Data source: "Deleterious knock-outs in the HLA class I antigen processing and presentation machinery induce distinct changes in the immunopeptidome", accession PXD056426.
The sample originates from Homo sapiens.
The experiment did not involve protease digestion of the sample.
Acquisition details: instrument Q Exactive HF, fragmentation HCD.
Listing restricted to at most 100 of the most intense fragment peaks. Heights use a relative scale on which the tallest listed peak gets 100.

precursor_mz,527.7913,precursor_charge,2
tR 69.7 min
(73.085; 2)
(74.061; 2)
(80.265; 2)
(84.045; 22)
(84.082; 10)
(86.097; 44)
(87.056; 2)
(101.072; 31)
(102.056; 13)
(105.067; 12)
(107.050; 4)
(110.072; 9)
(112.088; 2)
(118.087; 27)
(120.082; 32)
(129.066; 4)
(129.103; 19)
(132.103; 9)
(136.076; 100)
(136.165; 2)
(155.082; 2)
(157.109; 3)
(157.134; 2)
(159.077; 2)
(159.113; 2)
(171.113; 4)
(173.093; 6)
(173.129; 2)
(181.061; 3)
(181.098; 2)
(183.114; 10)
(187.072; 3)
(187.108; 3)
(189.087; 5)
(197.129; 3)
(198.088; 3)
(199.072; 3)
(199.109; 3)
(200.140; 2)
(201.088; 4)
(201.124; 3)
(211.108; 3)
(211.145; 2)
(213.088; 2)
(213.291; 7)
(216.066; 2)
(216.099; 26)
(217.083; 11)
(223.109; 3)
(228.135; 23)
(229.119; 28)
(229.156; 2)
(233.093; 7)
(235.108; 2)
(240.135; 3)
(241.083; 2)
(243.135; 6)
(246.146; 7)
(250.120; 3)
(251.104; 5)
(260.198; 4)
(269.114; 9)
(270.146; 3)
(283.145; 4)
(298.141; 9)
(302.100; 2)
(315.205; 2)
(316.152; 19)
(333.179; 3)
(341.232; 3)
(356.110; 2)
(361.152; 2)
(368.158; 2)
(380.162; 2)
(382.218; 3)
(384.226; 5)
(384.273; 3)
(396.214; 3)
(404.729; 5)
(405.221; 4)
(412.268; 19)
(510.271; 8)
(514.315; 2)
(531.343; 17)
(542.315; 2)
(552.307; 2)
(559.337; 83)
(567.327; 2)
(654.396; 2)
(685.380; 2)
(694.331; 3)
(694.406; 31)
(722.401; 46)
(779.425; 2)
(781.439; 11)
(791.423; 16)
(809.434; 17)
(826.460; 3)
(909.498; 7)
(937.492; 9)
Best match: RLAAFYSQV
Confidence in the match: 99%
Modified residues: none
Molecular formula: C49H75N13O13
Mass error: +6.9 ppm
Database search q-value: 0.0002
Protein: Lipase maturation factor 2 (LMF2, Q9BU23)
Organism: Homo sapiens
Order not fixed by the main ion series: R1-A3
Annotated peaks: 84.05: immonium Q-NH3; 86.10: immonium L/I; 101.07: immonium Q; 112.09: immonium R-NH3; 118.09: y1; 120.08: immonium F; 136.08: immonium Y; 198.09: int(SQ-H2O); 216.10: int(SQ); 223.11: int(YS-CO); 228.14: y2-H2O; 229.12: y2-NH3; 233.09: int(YS-H2O); 246.15: y2; 251.10: int(YS); 316.15: y3-NH3; 333.18: y3; 341.23: b3; 384.27: a4; 396.21: b7-H2O(2+); 405.22: b7(2+); 412.27: b4; 531.34: a5; 542.32: b5-NH3; 559.34: b5; 694.41: a6; 722.40: b6; 781.44: a7; 791.42: b7-H2O; 809.43: b7; 909.50: a8; 937.49: b8